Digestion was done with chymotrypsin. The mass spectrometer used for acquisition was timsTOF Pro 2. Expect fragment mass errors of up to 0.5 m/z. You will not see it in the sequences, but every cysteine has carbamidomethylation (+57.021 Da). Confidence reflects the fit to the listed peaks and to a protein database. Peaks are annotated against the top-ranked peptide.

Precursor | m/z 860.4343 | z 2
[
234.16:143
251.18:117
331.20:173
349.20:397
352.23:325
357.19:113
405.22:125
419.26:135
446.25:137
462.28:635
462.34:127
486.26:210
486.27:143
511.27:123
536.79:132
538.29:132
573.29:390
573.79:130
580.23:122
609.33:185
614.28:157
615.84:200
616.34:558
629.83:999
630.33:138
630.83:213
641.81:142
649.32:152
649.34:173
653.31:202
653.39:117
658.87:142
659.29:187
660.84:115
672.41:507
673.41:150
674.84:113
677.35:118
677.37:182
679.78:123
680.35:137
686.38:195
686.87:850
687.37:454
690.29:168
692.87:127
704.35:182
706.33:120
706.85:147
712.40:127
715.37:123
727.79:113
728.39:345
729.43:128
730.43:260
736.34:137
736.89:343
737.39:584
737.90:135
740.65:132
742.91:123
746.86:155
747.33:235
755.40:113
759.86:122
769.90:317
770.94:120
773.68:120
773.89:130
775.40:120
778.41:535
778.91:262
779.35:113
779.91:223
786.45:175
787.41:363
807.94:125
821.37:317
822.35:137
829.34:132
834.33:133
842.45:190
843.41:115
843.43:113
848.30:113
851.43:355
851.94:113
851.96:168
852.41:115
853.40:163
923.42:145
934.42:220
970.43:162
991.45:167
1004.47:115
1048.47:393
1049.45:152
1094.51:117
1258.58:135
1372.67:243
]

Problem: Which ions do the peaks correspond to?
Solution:
331.20 → y3-H2O
349.20 → y3
462.28 → y4
486.26 → b6
573.29 → b13++
629.83 → b14++
649.34 → b7
672.41 → y6
673.41 → y6 13C
706.33 → b8
712.40 → y7-NH3
729.43 → y7
736.89 → b16++
786.45 → y8
787.41 → b17++ or y16-H2O++
821.37 → b9
822.35 → b9 13C
851.43 → parent-H2O++
934.42 → b10
991.45 → b11
1048.47 → b12
1049.45 → b12 13C
1258.58 → b14

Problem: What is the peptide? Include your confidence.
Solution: AGGRGSYGDLGGPIITTQ
Reliability: 99%
Other contenders: nothing close

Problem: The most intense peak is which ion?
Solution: m/z 629.83: b14++, the first 14 residues (AGGRGSYGDLGGPI), charge 2+.